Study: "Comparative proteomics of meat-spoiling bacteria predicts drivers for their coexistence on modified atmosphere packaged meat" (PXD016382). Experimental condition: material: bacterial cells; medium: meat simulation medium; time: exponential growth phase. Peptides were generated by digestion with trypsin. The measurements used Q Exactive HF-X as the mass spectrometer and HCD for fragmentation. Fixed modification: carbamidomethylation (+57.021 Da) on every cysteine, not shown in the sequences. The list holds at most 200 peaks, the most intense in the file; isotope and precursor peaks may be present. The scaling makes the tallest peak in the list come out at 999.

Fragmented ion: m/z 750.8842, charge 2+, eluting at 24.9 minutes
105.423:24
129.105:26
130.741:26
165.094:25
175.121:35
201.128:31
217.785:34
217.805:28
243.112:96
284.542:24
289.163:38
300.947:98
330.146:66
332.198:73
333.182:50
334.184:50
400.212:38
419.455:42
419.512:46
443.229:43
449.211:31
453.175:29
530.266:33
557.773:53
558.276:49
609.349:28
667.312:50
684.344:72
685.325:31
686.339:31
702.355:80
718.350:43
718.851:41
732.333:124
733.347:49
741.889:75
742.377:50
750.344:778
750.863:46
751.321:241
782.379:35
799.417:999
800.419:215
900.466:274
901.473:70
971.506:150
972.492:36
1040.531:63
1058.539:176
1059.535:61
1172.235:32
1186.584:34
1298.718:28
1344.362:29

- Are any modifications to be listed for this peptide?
  No, nothing to report.

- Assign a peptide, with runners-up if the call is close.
  LSNQSATPPTQSGGR
Reliability: very high

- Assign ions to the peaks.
  799.417 is y8, 900.466 is y9, 800.419 is y8 iso1, 1058.539 is y11, 971.506 is y10, 243.112 is internal NQ, 702.355 is b7, 741.889 is precursor-H2O++, 684.344 is b7-H2O, 901.473 is y9 iso1, 330.146 is internal SNQ, 1040.531 is y11-H2O, 1059.535 is y11 iso1, 742.377 is precursor-NH3++, 443.229 is b4, 400.212 is y8++, 289.163 is y3, 782.379 is b8-NH3, 175.121 is y1, 1186.584 is y12, 530.266 is b5, 685.325 is b7-NH3, 201.128 is b2

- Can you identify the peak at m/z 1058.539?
  That peak, m/z 1058.539, is y11: the last 11 residues (SATPPTQSGGR), charge 1+.

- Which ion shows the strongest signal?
  m/z 799.417 corresponds to y8, i.e. the last 8 residues (PPTQSGGR), charge 1+.